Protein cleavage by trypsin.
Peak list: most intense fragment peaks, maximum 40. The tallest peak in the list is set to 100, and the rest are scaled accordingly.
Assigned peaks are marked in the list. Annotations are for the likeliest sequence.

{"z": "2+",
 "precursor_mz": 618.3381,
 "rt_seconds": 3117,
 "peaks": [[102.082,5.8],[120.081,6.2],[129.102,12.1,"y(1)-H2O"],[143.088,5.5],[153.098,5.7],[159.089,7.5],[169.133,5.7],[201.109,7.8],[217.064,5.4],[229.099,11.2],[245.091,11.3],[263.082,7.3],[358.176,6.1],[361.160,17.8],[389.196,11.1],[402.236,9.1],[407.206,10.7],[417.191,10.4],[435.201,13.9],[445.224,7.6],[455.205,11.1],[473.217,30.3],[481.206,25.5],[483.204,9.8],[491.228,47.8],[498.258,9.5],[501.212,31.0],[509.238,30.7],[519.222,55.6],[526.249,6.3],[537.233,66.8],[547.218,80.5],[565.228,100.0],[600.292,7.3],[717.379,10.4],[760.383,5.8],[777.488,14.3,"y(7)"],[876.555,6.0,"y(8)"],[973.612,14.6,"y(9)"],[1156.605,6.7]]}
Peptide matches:
* M[+15.9949]DPVALYLGLK [90%]
Formula: C57H94N12O16S | Monoisotopic mass: 1234.6631 Da | Mass error: -1.2 ppm | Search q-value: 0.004